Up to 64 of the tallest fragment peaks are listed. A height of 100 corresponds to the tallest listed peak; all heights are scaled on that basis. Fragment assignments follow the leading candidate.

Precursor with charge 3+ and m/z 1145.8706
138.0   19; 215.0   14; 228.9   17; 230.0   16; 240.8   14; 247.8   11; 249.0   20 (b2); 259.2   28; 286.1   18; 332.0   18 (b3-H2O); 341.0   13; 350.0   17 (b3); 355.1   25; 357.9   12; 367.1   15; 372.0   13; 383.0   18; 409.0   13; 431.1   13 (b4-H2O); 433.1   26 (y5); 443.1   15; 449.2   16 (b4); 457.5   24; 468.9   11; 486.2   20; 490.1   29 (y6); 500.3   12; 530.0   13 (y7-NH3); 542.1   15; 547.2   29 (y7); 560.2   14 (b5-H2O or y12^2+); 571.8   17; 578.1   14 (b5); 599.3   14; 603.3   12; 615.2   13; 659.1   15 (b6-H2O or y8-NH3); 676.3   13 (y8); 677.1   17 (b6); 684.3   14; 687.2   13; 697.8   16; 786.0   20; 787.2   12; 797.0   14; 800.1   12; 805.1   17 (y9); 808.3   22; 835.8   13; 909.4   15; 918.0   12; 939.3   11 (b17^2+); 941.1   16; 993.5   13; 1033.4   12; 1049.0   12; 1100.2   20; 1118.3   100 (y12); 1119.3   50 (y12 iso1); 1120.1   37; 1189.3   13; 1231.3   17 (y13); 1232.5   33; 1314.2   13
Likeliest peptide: TM(+15.99)TVEVEGSTVNDQQLEEVVLPSEEEGGGAGTK [probable, 90%]
Modifications: oxidation on M2 | Monoisotopic mass: 3434.5883 Da | Error: +0.5 ppm | Share of listed intensity explained: 38% | Protein's organism: Homo sapiens | Precursor neutral mass: 3434.590 Da | Order not shown by the fragments: T1-M2, E7-E17, E18-V20, P22-E24, G29-K33

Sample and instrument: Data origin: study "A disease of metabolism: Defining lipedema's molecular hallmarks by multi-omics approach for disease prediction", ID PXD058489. The analysed material came from Homo sapiens. Peptides were generated by digestion with trypsin. Spectra from Orbitrap Fusion Lumos. Fragment tolerance: 0.5 m/z.